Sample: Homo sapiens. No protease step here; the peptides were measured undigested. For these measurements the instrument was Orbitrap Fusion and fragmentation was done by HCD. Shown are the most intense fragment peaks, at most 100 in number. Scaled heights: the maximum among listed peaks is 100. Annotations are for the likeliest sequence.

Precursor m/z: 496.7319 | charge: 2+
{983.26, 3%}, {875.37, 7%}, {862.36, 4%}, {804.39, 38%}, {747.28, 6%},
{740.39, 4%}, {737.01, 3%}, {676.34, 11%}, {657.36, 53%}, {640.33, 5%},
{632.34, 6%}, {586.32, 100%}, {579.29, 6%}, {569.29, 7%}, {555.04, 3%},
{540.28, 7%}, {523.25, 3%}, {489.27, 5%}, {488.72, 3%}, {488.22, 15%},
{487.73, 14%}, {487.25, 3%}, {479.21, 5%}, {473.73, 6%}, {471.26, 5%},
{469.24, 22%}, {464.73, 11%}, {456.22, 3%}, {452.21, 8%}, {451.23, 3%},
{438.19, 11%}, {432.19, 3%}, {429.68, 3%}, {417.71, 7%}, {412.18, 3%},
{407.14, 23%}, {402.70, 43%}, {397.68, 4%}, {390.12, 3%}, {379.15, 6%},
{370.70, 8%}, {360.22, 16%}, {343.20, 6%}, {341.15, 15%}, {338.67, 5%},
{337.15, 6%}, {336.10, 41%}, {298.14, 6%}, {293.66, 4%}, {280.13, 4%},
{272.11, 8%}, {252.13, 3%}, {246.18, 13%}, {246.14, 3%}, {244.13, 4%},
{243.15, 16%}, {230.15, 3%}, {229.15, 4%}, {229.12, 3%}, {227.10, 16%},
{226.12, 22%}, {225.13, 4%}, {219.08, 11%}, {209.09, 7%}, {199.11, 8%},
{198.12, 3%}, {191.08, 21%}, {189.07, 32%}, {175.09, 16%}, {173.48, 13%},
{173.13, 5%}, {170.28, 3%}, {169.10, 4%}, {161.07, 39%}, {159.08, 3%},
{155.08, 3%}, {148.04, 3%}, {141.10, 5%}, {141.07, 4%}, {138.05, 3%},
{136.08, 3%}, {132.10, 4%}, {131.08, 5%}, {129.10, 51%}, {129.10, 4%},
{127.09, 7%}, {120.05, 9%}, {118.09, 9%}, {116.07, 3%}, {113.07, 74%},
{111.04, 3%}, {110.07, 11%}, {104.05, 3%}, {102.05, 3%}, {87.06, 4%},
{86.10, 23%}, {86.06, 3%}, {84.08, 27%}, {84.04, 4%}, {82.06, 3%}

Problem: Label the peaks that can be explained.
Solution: 118.09 = y1 +V, 246.18 = y2 +K, 360.22 = y3 +N, 489.27 = y4 +E, 586.32 = y5 +P, 293.66 = y5 2+, 657.36 = y6 +A, 804.39 = y7 +M(ox), 402.70 = y7 2+, 189.07 = b2 +GM, 336.10 = b3 +M(ox), 407.14 = b4 +A, 747.28 = b7 +PEN, 875.37 = b8 +K, 438.19 = b8 2+, 229.15 = y2-NH3, 343.20 = y3-NH3, 471.26 = y4-H2O, 569.29 = y5-NH3, 640.33 = y6-NH3, 740.39 = y7-CH4SO, 370.70 = y7-CH4SO 2+, 272.11 = b3-CH4SO, 429.68 = b8-NH3 2+, 161.07 = a2, 379.15 = a4, 464.73 = prec-CH4SO 2+, 141.10 = internal-AP-CO, 169.10 = internal-AP, 191.08 = internal-M(ox)A-CO, 199.11 = internal-PE-CO, 209.09 = internal-PE-H2O, 219.08 = internal-M(ox)A, 227.10 = internal-PE, 243.15 = internal-NK, 280.13 = internal-APE-H2O, 298.14 = internal-APE, 341.15 = internal-PEN, 412.18 = internal-APEN, 469.24 = internal-PENK, 84.04 = immonium E-H2O, 84.08 = immonium K-NH3, 87.06 = immonium N, 102.05 = immonium E, 104.05 = immonium M

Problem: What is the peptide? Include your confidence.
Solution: GMM(ox)APENKV
Match confidence: confident

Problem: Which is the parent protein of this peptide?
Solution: Centrosomal protein of 170 kDa (CEP170, Q5SW79), residues 325 to 333.

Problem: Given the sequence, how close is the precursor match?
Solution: Taking 496.7306 as the calculated m/z, the error equals +2.6 ppm.